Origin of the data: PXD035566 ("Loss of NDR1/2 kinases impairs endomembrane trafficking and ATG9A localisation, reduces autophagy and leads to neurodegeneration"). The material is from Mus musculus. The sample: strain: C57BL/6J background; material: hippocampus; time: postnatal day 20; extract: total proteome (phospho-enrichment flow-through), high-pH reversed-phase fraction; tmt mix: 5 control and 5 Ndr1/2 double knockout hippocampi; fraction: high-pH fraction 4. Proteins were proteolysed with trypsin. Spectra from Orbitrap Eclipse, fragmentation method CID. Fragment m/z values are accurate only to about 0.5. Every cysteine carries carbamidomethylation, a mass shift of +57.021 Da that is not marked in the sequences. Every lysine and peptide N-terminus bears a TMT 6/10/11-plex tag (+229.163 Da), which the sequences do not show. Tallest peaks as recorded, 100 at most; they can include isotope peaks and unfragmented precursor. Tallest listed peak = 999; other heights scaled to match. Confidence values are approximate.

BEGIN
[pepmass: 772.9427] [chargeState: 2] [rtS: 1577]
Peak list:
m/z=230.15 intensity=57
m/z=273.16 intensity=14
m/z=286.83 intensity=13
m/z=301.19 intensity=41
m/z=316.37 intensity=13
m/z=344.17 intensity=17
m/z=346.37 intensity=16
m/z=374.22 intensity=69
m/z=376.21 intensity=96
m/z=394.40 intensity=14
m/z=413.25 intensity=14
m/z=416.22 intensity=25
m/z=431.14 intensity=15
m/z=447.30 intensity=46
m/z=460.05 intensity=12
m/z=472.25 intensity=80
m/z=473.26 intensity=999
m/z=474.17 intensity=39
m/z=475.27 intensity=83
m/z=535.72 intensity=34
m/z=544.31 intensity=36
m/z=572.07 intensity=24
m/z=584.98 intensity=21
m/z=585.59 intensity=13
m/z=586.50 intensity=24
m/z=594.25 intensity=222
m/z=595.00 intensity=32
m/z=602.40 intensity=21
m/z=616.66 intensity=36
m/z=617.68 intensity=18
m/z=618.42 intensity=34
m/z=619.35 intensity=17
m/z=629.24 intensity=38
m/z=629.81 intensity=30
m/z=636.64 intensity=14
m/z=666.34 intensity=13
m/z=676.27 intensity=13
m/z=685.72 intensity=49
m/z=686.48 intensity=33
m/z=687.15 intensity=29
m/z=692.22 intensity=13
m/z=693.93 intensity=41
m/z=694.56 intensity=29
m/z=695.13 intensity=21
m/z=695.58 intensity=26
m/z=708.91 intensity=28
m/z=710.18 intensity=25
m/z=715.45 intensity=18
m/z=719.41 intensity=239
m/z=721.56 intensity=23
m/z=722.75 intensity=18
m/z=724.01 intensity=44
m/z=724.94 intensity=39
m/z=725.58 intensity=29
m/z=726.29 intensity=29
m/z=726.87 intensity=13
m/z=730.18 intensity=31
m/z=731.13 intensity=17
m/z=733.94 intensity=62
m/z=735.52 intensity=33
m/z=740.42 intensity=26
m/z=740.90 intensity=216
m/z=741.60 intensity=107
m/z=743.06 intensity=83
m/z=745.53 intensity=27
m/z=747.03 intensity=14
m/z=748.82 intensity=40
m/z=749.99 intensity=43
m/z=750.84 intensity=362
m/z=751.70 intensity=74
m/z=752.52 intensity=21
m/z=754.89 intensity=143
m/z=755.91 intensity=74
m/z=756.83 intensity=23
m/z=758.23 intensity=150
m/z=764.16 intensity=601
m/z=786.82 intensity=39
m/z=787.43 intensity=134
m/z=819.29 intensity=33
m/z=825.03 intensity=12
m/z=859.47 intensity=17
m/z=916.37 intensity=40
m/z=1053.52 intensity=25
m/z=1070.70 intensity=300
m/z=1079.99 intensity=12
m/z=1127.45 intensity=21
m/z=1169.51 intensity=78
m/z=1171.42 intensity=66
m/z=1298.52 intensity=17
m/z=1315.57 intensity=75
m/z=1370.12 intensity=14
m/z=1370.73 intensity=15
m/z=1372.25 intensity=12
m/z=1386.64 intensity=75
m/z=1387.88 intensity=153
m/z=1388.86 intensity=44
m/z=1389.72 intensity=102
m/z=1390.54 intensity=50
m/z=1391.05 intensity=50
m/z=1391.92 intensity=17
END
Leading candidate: GSTPGETGPRK
Confidence in the match: 99%
Alternatives: nothing close
Mods: only the fixed ones; Molecular formula: C60[13C]8H115N17[15N]2O21; Monoisotopic mass: 1543.8724 Da; Precursor mass error: -1.0 ppm; Explained intensity: 25%; Cleavages seen: 5 of 10; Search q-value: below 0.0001; Protein: Serine/threonine-protein kinase LMTK3 (Lmtk3, Q5XJV6); Position in protein: 876-886; Organism: Mus musculus; Measured neutral mass: 1543.871 Da; Residues whose order the peaks leave open: P4-E6, T7-R10
Fragment annotation: 374.22 [b2+]; 376.21 [y1+]; 447.30 [a3+]; 475.27 [b3+]; 544.31 [a4+]; 629.81 [y10++]; 740.42 [b6-H2O+]; 758.23 [b6+]; 764.16 [prec-H2O++]; 787.43 [y5+]; 1053.52 [y8-NH3+]; 1070.70 [y8+]; 1169.51 [b10+]